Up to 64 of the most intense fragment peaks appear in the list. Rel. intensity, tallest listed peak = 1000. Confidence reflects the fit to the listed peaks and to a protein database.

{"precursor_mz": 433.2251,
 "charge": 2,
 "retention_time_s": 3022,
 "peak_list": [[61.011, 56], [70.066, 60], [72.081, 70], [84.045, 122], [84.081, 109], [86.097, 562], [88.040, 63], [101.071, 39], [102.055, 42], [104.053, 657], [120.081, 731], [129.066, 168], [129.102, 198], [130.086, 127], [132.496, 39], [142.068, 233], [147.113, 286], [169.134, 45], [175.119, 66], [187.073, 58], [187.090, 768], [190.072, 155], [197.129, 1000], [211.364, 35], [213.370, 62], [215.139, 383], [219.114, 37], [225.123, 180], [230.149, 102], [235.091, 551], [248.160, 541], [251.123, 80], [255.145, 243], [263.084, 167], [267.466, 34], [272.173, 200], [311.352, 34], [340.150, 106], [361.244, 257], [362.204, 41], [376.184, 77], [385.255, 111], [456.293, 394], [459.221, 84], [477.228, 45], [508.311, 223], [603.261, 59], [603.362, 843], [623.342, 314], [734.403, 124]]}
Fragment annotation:
- y1, 175.119
- y2, 272.173
- y3, 385.255
- y4, 456.293
- y5, 603.362
- y6, 734.403
- y2-NH3, 255.145
- a2, 235.091
- internal FA, 219.114
- imm(P), 70.066
- imm(L/I), 86.097
- imm(M), 104.053
- imm(F), 120.081
Putative peptide: MMFAIPR
Confidence: 99%
Mods: none; Molecular formula: C39H64N10O8S2; Calculated mass: 864.4350 Da; Precursor error: +0.7 ppm; Bond coverage: 6 of 6; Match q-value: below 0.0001; Neutral mass: 864.436 Da

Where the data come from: Sample species: Maribacter sp. MAR_2009_72. The sample: strain: MAR_2009_72 (DSM 29384); material: cells; medium: HaHa_100V with 0.3 g/L casamino acids; treatment: galactose; dose: 2 g/L; time: harvest at OD600 0.25. Digestion: trypsin. Instrument: Q Exactive HF (fragmentation by HCD).